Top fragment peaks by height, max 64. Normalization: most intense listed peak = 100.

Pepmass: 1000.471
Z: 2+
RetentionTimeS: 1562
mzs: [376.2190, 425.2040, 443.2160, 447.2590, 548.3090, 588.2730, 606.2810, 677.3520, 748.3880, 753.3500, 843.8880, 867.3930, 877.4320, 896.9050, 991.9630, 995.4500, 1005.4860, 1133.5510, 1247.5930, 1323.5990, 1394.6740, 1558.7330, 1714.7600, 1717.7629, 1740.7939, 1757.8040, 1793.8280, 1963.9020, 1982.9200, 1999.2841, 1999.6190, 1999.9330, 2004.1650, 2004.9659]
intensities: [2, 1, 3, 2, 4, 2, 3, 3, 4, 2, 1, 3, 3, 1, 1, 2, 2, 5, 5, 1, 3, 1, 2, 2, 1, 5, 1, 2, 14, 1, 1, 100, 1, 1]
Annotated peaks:
376.2190 y3
447.2590 y4
548.3090 y5
677.3520 y6
748.3880 y7
877.4320 y8
1005.4860 y9
1133.5510 y11
1247.5930 y12
1394.6740 y13
843.8880 y15^2
1757.8040 y16
443.2160 b4
606.2810 b5
753.3500 b6
867.3930 b7
995.4500 b9
1323.5990 b12
1740.7939 y16-NH3
425.2040 b4-H2O
588.2730 b5-H2O
991.9630 precursor-NH3^2
1999.9330 precursor
Sequence: EIAEYFNGAQEAETATQK
Assignment confidence: 0.99
Not ruled out: none close
Formula: C86H130N22O33 | Theoretical neutral mass: 1998.9171 Da | Intensity explained: 85% | Bonds covered: 13 of 17 | Measured neutral mass: 1998.927 Da

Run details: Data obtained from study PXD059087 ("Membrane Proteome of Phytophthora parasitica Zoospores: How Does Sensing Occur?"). The origin of the sample is Phytophthora nicotianae. The sample: material: zoospore flagella membrane fraction; time: zoospore stage; medium: V8 liquid medium, then 2% water agar for 7 days, zoospores released in water; extract: membrane-enriched (Mem-PER), SDS-PAGE gel band in-gel tryptic digest. Cleaved with trypsin. The instrument used was timsTOF Pro.